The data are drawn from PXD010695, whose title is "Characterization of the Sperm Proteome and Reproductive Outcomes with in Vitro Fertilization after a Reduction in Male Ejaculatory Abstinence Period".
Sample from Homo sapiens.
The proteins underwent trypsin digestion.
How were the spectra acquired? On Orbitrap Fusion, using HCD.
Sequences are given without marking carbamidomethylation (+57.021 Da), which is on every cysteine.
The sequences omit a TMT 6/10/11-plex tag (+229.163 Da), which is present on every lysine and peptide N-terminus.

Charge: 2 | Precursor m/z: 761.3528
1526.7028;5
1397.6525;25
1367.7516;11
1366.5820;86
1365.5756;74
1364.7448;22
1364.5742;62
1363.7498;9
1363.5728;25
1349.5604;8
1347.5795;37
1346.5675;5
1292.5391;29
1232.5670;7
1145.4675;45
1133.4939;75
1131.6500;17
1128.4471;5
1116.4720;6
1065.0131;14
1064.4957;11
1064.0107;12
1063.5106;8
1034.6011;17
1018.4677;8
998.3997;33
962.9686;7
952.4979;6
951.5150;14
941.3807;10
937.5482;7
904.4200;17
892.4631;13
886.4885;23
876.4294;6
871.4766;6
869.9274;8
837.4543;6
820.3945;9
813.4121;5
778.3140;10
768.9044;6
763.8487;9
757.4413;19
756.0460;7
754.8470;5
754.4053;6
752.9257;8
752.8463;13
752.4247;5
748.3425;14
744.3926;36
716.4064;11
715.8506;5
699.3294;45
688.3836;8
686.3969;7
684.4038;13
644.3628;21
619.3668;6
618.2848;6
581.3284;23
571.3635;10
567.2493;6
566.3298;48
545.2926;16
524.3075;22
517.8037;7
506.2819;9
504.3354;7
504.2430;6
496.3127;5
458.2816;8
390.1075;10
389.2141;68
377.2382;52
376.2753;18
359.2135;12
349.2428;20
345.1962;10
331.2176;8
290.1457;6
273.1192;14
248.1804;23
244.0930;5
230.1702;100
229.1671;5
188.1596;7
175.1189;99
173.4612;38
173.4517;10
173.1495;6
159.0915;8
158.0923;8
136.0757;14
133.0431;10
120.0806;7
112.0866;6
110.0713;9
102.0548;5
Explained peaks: y1 +R (175.1189); y2 +D (290.1457); y3 +V (389.2141); y4 +D (504.2430); y5 +N (618.2848); y6 +C (778.3140); y7 +Y (941.3807); y8 +G (998.3997); y9 +F (1145.4675); b1 +F (377.2382); b2 +F (524.3075); b3 +G (581.3284); b4 +Y (744.3926); b5 +C (904.4200); b6 +N (1018.4677); b7 +D (1133.4939); b8 +V (1232.5670); b9 +D (1347.5795); y1-NH3 (158.0923); y2-NH3 (273.1192); y9-NH3 (1128.4471); b7-NH3 (1116.4720); a1 (349.2428); a2 (496.3127); a5 (876.4294); parent-NH3^2+ (752.8463); internal-CND (390.1075); Imm-R-NH3 (112.0866); Imm-F (120.0806); Imm-C(cam) (133.0431); Imm-Y (136.0757); whole tag (230.1702)
Interpretation: FFGYCNDVDR
Probability: 0.99
Mods: only the fixed ones
Error: -0.7 ppm
Intensity explained: 44%
Bonds covered: 9 of 9
Order taken from the database: none